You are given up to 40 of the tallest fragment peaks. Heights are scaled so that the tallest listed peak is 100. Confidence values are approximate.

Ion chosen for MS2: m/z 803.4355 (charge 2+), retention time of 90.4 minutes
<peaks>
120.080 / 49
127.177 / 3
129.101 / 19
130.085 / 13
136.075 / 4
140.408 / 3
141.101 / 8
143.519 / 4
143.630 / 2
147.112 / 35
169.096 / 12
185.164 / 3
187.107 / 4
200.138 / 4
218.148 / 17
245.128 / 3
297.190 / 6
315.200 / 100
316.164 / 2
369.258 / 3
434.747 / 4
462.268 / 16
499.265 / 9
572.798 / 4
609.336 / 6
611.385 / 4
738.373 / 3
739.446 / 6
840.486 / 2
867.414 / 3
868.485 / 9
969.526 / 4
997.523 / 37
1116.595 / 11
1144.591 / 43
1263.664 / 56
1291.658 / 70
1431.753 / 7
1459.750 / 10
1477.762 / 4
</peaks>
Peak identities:
mz,ion
147.112,y1 +K
218.148,y2 +A
315.200,y3 +P
462.268,y4 +F
609.336,y5 +F
738.373,y6 +E
867.414,y7 +E
369.258,b3 +VLR
611.385,b5 +EI
739.446,b6 +Q
868.485,b7 +E
434.747,b7²⁺
997.523,b8 +E
499.265,b8²⁺
1144.591,b9 +F
572.798,b9²⁺
1291.658,b10 +F
1459.750,b12 +PA
129.101,y1-H2O
130.085,y1-NH3
200.138,y2-H2O
297.190,y3-H2O
185.164,a2
840.486,a7
969.526,a8
1116.595,a9
1263.664,a10
1431.753,a12
141.101,internal PA-CO
169.096,internal PA
245.128,internal FP
316.164,internal FPA
120.080,imm. F
Sequence: VLREIQEEFFPAK (confidence 0.99)
Modifications: none; Molecular formula: C75H116N18O21; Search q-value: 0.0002; Neutral mass: 1604.856 Da; Stretches of unproven order: V1-R3, E4-I5

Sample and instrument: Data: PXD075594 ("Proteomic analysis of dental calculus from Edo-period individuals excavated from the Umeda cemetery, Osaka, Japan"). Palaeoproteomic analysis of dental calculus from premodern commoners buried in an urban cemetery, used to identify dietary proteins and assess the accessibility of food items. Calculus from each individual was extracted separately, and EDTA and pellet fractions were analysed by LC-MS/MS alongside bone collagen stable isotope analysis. Sample details: organism: Homo sapiens; material: dental calculus (archaeological). Proteolysis was carried out with trypsin. Acquired on Q Exactive Plus with HCD.